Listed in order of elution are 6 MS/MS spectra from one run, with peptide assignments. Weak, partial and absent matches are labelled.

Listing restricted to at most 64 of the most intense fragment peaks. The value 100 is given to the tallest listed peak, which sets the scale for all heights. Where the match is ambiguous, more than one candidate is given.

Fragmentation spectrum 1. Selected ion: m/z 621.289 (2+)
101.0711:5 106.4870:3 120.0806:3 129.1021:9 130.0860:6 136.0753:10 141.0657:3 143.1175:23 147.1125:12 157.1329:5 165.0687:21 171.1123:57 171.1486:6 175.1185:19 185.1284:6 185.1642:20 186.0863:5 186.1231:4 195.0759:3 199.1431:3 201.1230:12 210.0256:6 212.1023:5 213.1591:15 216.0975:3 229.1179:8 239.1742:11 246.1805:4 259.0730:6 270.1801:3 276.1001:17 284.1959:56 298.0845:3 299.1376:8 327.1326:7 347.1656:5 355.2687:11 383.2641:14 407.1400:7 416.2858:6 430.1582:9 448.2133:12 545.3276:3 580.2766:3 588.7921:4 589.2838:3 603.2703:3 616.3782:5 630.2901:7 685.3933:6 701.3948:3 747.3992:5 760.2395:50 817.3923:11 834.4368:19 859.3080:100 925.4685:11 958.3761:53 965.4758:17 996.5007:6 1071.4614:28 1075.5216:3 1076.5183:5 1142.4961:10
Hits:
#1 M[+15.9949]QMSMAEGLVK isolated at M+1 | 90%
Mods: oxidation on M1 | Backbone bonds with an ion: 7 of 10 | Neutral mass: 1240.563 Da (M+1 peak)
Matched peaks: 834.4368 = y8 | 965.4758 = y9 | 276.1001 = b2 | 147.1125 = y1 | 129.1021 = y1-H2O | 407.1400 = b3 | 416.2858 = y4 | 130.0860 = y1-NH3 | 259.0730 = b2-NH3 | 747.3992 = y7 | 1076.5183 = y10-NH3 | 101.0711 = Imm-Q | 212.1023 = b2-CH4SO | 588.7921 = parent-CH4SO²⁺ | 246.1805 = y2 | 545.3276 = y5 | 1075.5216 = y10-H2O

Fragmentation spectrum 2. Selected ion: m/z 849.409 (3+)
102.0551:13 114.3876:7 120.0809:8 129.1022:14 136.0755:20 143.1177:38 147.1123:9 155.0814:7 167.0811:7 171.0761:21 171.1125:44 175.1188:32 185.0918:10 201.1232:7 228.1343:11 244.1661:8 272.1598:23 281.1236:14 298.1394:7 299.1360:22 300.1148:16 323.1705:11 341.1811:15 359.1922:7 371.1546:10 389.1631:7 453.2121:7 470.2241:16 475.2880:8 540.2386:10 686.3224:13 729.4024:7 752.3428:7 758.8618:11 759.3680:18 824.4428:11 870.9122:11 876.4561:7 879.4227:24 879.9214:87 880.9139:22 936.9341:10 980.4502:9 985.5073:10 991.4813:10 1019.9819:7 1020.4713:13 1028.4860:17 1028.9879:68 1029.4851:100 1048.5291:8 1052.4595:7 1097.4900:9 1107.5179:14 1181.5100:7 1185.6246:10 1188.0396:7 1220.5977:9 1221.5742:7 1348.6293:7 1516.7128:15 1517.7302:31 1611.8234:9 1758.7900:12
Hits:
#1 AVTSEPSN[+0.9840]PGSPAELDDEAEMLKR isolated at M+2 | 55%
#2 AVTSEPSNPGSPAELDDEAEMLKR isolated at M+3 | 35%
The 1 Da shift has two readings: isotope or deamidation.
Neutral mass: 2545.205 Da (M+2 peak)
Matched peaks (top candidate): 1029.4851 = y19²⁺ iso1 | 879.9214 = y16²⁺ iso1 | 1028.9879 = y19²⁺ | 171.1125 = b2 | 143.1177 = a2 | 175.1188 = y1 | 879.4227 = y16²⁺ | 272.1598 = b3 | 759.3680 = y13²⁺ iso1 | 470.2241 = b5-H2O | 1516.7128 = y13 | 341.1811 = b4-H2O | 1020.4713 = y19-NH3²⁺ | 102.0551 = Imm-E | 870.9122 = y16-NH3²⁺ | 758.8618 = y13²⁺ | 991.4813 = y8 | 936.9341 = y17²⁺ | 980.4502 = y18²⁺ | 244.1661 = a3 | 1348.6293 = y11 | 298.1394 = int PAE | 1019.9819 = y19-H2O²⁺ | 359.1922 = b4 | 729.4024 = y6-H2O | 876.4561 = y7

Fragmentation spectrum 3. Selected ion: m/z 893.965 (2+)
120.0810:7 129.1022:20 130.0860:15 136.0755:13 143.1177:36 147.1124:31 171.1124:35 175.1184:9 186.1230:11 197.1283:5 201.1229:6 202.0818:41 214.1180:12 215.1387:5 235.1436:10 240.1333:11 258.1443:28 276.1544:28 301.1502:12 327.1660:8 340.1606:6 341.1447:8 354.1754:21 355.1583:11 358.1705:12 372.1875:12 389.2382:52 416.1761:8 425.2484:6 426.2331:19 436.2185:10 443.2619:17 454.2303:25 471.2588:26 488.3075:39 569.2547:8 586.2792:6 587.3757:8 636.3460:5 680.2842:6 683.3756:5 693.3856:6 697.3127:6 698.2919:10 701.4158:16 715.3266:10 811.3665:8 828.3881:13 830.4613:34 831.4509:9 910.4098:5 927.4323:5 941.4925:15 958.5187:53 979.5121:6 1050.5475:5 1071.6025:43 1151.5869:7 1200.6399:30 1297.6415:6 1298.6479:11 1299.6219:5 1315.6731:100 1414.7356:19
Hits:
#1 GLSNVDELQENVVLEK isolated at M+1 | 99%
Mods: none | Backbone bonds with an ion: 14 of 15 | Neutral mass: 1785.915 Da (M+1 peak)
Matched peaks: 1315.6731 = y11 | 958.5187 = y8 | 389.2382 = y3 | 1071.6025 = y9 | 202.0818 = int SN | 488.3075 = y4 | 143.1177 = a2 | 171.1124 = b2 | 830.4613 = y7 | 147.1124 = y1 | 1200.6399 = y10 | 258.1443 = b3 | 276.1544 = y2 | 471.2588 = b5 | 454.2303 = b5-NH3 | 354.1754 = b4-H2O | 129.1022 = y1-H2O | 1414.7356 = y12 | 443.2619 = a5 | 701.4158 = y6 | 941.4925 = y8-NH3 | 130.0860 = y1-NH3 | 372.1875 = b4 | 214.1180 = int NV | 301.1502 = int SNV | 355.1583 = b4-NH3 | 240.1333 = b3-H2O | 186.1230 = int NV-CO | 715.3266 = b7 | 698.2919 = b7-NH3 | 569.2547 = b6-NH3 | 587.3757 = y5 | 416.1761 = int SNVD | 201.1229 = int LS | 697.3127 = b7-H2O | 586.2792 = b6

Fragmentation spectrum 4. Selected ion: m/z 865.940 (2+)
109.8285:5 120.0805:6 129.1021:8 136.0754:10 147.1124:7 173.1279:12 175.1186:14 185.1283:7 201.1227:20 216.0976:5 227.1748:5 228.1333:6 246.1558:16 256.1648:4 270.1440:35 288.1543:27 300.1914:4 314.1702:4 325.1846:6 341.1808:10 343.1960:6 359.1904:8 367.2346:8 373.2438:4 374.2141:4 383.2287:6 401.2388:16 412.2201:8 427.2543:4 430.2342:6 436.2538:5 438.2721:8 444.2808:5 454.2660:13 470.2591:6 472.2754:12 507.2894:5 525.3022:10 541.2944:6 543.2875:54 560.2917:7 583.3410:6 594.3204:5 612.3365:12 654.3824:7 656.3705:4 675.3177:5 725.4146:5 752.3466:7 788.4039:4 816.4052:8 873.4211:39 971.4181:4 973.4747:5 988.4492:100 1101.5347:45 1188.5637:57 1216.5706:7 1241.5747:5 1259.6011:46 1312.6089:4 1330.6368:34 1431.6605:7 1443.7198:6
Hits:
#1 SSILAASIN[+0.9840]GC[+57.0215]IPAEAR | 98%
Mods: deamidation on N9 and carbamidomethylation on C11 | Backbone bonds with an ion: 12 of 16 | Source protein: glycine--tRNA ligase (AXG93_4804s1110, A0A176VQ75) | Neutral mass: 1729.865 Da
Matched peaks: 988.4492 = y9 | 1188.5637 = y11 | 543.2875 = y5 | 1259.6011 = y12 | 1101.5347 = y10 | 873.4211 = y8 | 270.1440 = b3-H2O | 1330.6368 = y13 | 288.1543 = b3 | 201.1227 = int SI | 246.1558 = y2 | 401.2388 = b4 | 175.1186 = y1 | 454.2660 = b5-H2O | 173.1279 = int SI-CO | 612.3365 = b7-H2O | 472.2754 = b5 | 525.3022 = b6-H2O | 816.4052 = y7 | 185.1283 = int LA | 383.2287 = b4-H2O | 1443.7198 = y14 | 343.1960 = int LAAS | 725.4146 = b8-H2O | 444.2808 = a5 | 227.1748 = int IL | 656.3705 = y6 | 256.1648 = int LAA | 971.4181 = y9-NH3 | 373.2438 = a4

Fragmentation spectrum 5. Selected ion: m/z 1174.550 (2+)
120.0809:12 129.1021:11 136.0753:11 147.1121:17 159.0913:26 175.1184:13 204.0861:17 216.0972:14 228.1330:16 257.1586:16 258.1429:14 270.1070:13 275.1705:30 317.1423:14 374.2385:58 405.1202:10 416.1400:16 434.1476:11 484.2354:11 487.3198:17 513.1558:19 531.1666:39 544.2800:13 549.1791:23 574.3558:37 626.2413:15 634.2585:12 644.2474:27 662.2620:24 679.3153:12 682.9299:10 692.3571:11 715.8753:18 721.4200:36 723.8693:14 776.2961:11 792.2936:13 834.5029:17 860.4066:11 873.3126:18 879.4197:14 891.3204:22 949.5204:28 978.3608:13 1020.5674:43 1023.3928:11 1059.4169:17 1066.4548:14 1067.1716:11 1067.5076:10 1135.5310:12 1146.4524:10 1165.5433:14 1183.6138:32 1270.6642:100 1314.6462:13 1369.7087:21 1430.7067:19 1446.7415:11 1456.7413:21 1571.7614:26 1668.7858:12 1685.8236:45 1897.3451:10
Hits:
#1 SGSSDDLNDSVSYADLFSIVQK isolated at M+1 | 99%
Mods: none | Backbone bonds with an ion: 17 of 21 | Source protein: 7,8-dihydroneopterin aldolase (AXG93_4332s1090, A0A176W3K1) | Neutral mass: 2347.085 Da (M+1 peak)
Matched peaks: 1270.6642 = y11 | 374.2385 = y3 | 1685.8236 = y15 | 1020.5674 = y9 | 531.1666 = b6-H2O | 574.3558 = y5 | 721.4200 = y6 | 1183.6138 = y10 | 275.1705 = y2 | 949.5204 = y8 | 644.2474 = b7-H2O | 1571.7614 = y14 | 662.2620 = b7 | 549.1791 = b6 | 891.3204 = b9 | 1369.7087 = y12 | 1456.7413 = y13 | 873.3126 = b9-H2O | 834.5029 = y7 | 1059.4169 = b11-H2O | 147.1121 = y1 | 487.3198 = y4 | 257.1586 = y2-H2O | 416.1400 = b5-H2O | 228.1330 = int LN | 1165.5433 = parent-NH3²⁺ | 258.1429 = y2-NH3 | 978.3608 = b10 | 120.0809 = Imm-F | 1668.7858 = y15-NH3 | 776.2961 = b8 | 136.0753 = Imm-Y | 434.1476 = b5 | 129.1021 = y1-H2O | 405.1202 = int SSDD | 1146.4524 = b12-H2O

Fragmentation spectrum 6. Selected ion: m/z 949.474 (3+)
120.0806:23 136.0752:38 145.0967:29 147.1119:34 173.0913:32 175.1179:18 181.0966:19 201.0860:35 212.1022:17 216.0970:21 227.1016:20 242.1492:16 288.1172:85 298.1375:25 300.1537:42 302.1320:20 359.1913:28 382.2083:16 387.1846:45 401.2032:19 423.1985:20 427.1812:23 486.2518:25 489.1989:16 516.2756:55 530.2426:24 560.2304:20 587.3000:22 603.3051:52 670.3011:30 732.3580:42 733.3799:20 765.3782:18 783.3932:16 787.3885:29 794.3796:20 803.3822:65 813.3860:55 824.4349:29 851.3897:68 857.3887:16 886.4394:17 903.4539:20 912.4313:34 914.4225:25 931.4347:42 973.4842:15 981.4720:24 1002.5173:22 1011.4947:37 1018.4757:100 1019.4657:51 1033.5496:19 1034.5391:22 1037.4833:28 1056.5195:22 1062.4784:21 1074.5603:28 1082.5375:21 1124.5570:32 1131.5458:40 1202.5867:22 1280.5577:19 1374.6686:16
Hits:
#1 AEVVTPNLPEASMLLDGASVGTLEEM[+15.9949]R isolated at M+1 | 80%
#2 another sequence or form | 20%
Neutral mass: 2845.400 Da (M+1 peak)
Matched peaks: 851.3897 = y7 | 1019.4657 = y9-H2O | 300.1537 = b3 | 1011.4947 = y19²⁺ | 201.0860 = b2 | 173.0913 = a2 | 787.3885 = y7-CH4SO | 824.4349 = b8 | 1037.4833 = y9 | 794.3796 = y6 | 1280.5577 = y12 | 175.1179 = y1 | 973.4842 = y9-CH4SO

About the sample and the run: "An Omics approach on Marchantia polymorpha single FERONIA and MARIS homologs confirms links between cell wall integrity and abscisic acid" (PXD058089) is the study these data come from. The biological material was derived from Marchantia polymorpha. Conditions of this sample: run type: fraction series; material: thallus with rhizoids; pooled conditions: Tak-1, Tak-2, Mpfer-1, Mpmri-1; extract: strong cation exchange fractionation; fraction: SCX fraction 5. The proteins had been digested by trypsin. The fragmentation method was HCD, and the measurements were made on Q Exactive Plus.